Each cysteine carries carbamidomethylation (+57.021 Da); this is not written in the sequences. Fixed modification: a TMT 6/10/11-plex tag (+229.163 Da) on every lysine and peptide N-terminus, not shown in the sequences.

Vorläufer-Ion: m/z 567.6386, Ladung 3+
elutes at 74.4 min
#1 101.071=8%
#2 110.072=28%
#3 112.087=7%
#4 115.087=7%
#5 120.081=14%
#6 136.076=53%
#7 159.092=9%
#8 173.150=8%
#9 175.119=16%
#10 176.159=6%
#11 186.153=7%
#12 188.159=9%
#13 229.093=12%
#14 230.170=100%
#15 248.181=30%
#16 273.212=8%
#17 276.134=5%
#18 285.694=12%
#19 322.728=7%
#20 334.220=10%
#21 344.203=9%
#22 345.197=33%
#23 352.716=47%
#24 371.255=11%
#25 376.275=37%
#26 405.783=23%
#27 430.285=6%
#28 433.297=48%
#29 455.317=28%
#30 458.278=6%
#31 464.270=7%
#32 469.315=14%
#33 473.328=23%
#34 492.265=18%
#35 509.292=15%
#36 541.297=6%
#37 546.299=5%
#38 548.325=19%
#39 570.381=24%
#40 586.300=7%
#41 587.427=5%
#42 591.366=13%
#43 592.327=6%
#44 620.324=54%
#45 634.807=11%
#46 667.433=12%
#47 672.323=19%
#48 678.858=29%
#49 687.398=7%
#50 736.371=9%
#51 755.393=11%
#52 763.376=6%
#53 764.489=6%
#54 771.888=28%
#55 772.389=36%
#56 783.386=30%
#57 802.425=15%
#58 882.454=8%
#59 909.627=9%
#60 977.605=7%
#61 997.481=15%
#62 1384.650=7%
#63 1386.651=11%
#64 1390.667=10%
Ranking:
  DFQYVDRDGK (prob. 0.99)
Formula: C70[13C]8H119N17[15N]2O23 | Calculated mass: 1699.8935 Da | Precursor mass error: +0.3 ppm | Bond coverage: 9 of 9 | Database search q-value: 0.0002 | Source protein: Epsin-1 (Epn1, Q80VP1) | Species: Mus musculus
Interpreted peaks: 101.071 is imm Q; 112.087 is imm R-NH3; 120.081 is imm F; 136.076 is imm Y; 230.170 is whole tag; 276.134 is int. FQ; 344.203 is y4-NH3^2; 345.197 is b1; 352.716 is y4^2; 376.275 is y1; 433.297 is y2; 464.270 is a2; 492.265 is b2; 541.297 is y7^2; 548.325 is y3; 592.327 is a3; 620.324 is b3; 634.807 is b8^2; 678.858 is y9^2; 687.398 is y4-NH3; 755.393 is a4; 783.386 is b4; 802.425 is y5-NH3; 882.454 is b5; 997.481 is b6

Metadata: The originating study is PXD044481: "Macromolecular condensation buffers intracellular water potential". The sample under study is from Mus musculus. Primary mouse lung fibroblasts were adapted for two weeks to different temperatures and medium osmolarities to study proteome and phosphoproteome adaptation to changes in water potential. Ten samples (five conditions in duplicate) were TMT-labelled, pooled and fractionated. Recorded for this sample: material: primary lung fibroblasts; tmt channels: control, hypoosmotic, hyperosmotic, low temperature, high temperature (duplicates) mixed in one run. The digestion used trypsin. The fragmentation method was HCD, and the measurements were made on Q Exactive.